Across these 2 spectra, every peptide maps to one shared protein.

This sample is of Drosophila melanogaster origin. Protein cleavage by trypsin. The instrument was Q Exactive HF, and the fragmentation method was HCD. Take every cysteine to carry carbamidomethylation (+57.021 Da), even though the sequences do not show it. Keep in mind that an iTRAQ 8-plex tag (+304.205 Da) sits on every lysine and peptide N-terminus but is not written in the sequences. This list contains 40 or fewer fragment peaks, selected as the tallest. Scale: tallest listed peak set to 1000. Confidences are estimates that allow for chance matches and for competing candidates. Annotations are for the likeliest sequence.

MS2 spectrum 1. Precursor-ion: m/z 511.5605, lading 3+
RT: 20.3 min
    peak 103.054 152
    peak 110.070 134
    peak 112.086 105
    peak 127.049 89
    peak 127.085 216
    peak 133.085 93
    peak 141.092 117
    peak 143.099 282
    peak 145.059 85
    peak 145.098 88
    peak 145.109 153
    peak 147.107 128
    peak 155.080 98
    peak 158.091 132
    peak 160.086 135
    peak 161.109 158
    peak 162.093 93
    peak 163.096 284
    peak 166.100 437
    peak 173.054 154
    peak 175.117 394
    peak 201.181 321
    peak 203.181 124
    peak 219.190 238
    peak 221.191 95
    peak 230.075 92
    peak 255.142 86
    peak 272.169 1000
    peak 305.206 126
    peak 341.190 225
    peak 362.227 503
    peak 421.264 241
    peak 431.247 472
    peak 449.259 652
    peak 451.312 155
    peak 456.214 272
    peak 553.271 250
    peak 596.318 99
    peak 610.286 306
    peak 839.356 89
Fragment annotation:
112.086	imm. R-17
127.085	int. GP-28
145.059	int. GD-28
155.080	int. GP
158.091	y(1)-17
173.054	int. GD
175.117	y(1)
230.075	int. GGD
255.142	y(2)-17
272.169	y(2)
341.190	y(3)-98
421.264	a(2)
431.247	b(2)-18
449.259	b(2)
456.214	y(4)-98
553.271	y(5)-98
610.286	y(6)-98
839.356	y(9)-98
Candidate: GSFGGDGPDS(ph)PR (confident)

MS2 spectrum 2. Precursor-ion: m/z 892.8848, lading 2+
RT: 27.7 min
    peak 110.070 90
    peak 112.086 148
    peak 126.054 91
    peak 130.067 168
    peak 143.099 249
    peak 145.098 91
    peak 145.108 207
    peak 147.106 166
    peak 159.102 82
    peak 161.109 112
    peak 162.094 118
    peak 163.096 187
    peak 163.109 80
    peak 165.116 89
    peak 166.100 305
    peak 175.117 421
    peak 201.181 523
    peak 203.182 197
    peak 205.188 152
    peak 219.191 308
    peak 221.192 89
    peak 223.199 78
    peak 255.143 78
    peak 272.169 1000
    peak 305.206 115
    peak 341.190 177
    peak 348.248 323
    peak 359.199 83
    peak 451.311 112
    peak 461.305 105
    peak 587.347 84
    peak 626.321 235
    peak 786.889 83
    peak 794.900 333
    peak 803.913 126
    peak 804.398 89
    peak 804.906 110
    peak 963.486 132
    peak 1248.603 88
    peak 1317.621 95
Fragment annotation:
112.086	imm. R-17
175.117	y(1)
255.143	y(2)-17
272.169	y(2)
341.190	y(3)-98
461.305	b(1)
587.347	b(3)-98
626.321	y(6)-98
963.486	b(7)-98
1248.603	b(10)-98
Candidate: RGS(ph)FGGDGLDS(ph)PR (confident)

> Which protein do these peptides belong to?
Uncharacterized protein (Dmel\CG2871, Q9W4G9).

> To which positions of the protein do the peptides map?
RGSFGGDGLDSPR (147-159), GSFGGDGPDSPR (295-306).

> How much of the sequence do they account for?
Together they cover 25 out of 408 residues (6%).